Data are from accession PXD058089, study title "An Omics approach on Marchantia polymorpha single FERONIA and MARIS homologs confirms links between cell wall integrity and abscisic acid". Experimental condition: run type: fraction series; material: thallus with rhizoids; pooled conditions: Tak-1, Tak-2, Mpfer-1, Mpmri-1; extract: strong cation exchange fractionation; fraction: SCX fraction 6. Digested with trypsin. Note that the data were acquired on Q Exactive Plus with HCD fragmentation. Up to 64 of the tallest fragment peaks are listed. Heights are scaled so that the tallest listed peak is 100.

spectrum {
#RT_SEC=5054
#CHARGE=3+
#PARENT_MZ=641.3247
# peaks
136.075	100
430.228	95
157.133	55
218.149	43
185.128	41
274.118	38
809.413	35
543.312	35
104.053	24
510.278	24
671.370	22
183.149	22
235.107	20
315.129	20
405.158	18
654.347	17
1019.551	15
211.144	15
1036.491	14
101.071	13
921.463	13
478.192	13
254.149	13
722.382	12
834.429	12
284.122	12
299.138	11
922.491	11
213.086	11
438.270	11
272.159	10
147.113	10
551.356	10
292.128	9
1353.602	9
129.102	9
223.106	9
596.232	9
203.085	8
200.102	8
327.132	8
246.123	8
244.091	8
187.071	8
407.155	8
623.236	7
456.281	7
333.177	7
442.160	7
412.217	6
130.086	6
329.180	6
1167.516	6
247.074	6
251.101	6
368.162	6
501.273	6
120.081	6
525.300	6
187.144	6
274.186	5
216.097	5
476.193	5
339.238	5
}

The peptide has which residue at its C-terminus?
Lysine (K)

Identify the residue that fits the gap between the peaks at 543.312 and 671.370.
The separation is 128.058, consistent with glutamine (Q) at residue mass 128.059.

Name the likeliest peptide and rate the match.
AIIGTIGEMDSYQLPDAK
Confidence in the match: 99%

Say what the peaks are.
imm(Q) (101.071), imm(M) (104.053), y1-18 (129.102), y1-17 (130.086), imm(Y) (136.075), y1 (147.113), a2 (157.133), internal LP-28 (183.149), b2 (185.128), internal GE (187.071), internal LP (211.144), internal PD (213.086), y2 (218.149), internal SY-28 (223.106), internal MD (247.074), internal SY (251.101), y5(2+) (272.159), internal PDA (284.122), internal YQ (292.128), internal GTIG (329.180), y3 (333.177), y4-18 (412.217), y4 (430.228), b5-18 (438.270), b5 (456.281), y5-18 (525.300), y5 (543.312), b6-18 (551.356), y6-17 (654.347), y6 (671.370), y7 (834.429), y8 (921.463), y9 (1036.491), y12 (1353.602)
Looks chimeric with: DFPLSGYVEVR/2 at m/z 641.33, with y2 (274.186), y6 (722.382), y7 (809.413), y8 (922.491), y9 (1019.551)